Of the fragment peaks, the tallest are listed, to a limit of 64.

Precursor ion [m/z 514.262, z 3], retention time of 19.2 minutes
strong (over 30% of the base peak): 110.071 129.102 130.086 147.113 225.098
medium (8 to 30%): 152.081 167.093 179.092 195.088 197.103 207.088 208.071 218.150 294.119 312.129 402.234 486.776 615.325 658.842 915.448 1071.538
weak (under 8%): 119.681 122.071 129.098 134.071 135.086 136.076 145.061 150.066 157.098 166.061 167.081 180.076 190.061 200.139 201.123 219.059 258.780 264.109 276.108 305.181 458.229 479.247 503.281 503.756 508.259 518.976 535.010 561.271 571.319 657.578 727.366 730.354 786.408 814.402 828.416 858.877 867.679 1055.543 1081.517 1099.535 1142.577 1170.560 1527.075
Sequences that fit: {"SHSGAEARLETPSAK": "very strong"}
Modified residues: none
Monoisotopic mass: 1539.7641 Da
Intensity explained: 65%
Protein: Long-chain specific acyl-CoA dehydrogenase, mitochondrial (Acadl, P51174)
Protein positions: 28-42
Taxon: Mus musculus
Cleavage: one end was not made by the enzyme
Annotated peaks:
110.07  immonium H
129.10  y1-18
130.09  y1-17
145.06  internal SG
147.11  y1
197.10  a2
200.14  y2-18
201.12  y2-17
207.09  b2-18
218.15  y2
225.10  b2
294.12  b3-18
305.18  y3
312.13  b3
402.23  y4
486.78  y9^2
503.28  y5
508.26  parent-18^3
561.27  b11-18^2
615.33  y12^2
658.84  y13^2
727.37  y14^2

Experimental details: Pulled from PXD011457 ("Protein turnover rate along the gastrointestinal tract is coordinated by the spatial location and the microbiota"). The sample was sourced from Mus musculus. Experimental condition: fraction: SAX fraction pH 11. Proteolysis: trypsin. The experiment used HCD for fragmentation.